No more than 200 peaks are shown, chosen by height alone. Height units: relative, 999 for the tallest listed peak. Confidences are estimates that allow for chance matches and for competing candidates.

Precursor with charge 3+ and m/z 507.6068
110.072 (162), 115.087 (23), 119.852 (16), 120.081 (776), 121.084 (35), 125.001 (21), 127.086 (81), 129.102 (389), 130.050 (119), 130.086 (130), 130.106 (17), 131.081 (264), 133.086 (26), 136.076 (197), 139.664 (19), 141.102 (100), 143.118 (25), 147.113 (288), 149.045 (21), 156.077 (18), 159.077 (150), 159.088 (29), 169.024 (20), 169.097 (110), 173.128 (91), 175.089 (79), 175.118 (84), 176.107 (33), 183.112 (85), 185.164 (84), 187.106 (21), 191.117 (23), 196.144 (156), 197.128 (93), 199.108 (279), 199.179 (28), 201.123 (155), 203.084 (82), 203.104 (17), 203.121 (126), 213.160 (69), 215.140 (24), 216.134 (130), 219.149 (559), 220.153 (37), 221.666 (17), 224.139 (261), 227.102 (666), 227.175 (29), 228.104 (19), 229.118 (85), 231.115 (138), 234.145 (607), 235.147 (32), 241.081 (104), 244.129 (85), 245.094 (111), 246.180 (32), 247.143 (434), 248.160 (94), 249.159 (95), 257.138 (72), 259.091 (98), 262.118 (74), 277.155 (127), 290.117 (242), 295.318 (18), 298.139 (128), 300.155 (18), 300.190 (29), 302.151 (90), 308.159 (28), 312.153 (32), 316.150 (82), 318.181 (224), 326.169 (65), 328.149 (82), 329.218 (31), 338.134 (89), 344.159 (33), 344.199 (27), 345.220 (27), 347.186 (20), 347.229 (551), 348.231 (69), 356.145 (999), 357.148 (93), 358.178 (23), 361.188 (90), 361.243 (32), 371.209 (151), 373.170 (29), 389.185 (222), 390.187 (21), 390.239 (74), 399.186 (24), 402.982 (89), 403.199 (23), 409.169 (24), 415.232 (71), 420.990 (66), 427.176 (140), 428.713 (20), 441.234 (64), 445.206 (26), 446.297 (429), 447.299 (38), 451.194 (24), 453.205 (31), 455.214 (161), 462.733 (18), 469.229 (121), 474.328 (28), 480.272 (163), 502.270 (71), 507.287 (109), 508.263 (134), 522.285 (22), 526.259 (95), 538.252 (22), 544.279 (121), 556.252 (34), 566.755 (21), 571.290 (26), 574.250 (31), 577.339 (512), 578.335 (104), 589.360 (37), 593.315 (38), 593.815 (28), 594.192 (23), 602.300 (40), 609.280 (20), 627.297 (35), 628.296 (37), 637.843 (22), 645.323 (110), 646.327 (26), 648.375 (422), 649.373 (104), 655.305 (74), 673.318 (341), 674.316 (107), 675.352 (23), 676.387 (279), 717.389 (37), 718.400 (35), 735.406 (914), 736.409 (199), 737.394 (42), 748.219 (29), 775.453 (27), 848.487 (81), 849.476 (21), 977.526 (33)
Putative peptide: VFAPEEISAMVLSK
Reliability: confident, 99%
Mods: none; Formula: C69H113N15O21S; Monoisotopic mass: 1519.7956 Da; Backbone bonds with an ion: 12 of 13; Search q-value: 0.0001; From protein: Endoplasmic reticulum chaperone BIP (TRIADDRAFT_63625, B3RNC0); Measured neutral mass: 1519.799 Da
Labelled peaks: 120.081 = Imm-F; 121.084 = Imm-F iso1; 129.102 = y1-H2O; 130.086 = y1-NH3; 130.106 = y1-H2O iso1; 131.081 = SA-CO internal; 141.102 = AP-CO internal; 147.113 = y1; 159.077 = SA internal; 169.097 = AP internal; 173.128 = IS-CO internal; 175.089 = AM-CO internal; 183.112 = IS-H2O internal; 185.164 = VL-CO internal; 199.108 = PE-CO internal; 201.123 = IS internal; 203.084 = AM internal; 203.121 = MV-CO internal; 213.160 = VL internal; 215.140 = y4-NH3++; 216.134 = y2-H2O; 219.149 = a2; 220.153 = a2 iso1; 227.102 = PE internal; 228.104 = PE internal iso1; 231.115 = MV internal; 234.145 = y2; 235.147 = y2 iso1; 241.081 = EE-H2O internal; 247.143 = b2; 259.091 = EE internal; 290.117 = SAM internal; 298.139 = APE internal; 300.190 = VLS internal; 302.151 = AMV internal; 318.181 = b3; 329.218 = y3-H2O; 338.134 = PEE-H2O internal; 344.199 = MVL internal; 347.229 = y3; 348.231 = y3 iso1; 356.145 = PEE internal; 357.148 = PEE internal iso1; 389.185 = SAMV internal; 390.187 = SAMV internal iso1; 403.199 = ISAM internal; 415.232 = b4; 445.206 = FAPE internal; 446.297 = y4; 447.299 = y4 iso1; 469.229 = PEEI internal; 526.259 = b5-H2O; 544.279 = b5; 577.339 = y5; 593.315 = y11-H2O++; 593.815 = y11-H2O++ iso1; 627.297 = PEEISA internal; 637.843 = y12++; 645.323 = a6; 646.327 = a6 iso1; 648.375 = y6; 649.373 = y6 iso1; 655.305 = b6-H2O; 673.318 = b6; 674.316 = b6 iso1; 717.389 = y7-H2O; 735.406 = y7; 736.409 = y7 iso1; 848.487 = y8; 977.526 = y9

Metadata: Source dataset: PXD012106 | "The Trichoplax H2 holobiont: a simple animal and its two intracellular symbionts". Species: Trichoplax sp. H2. Sample conditions: material: whole animals. Enzyme: trypsin. For these measurements the instrument was Q Exactive and fragmentation was done by HCD.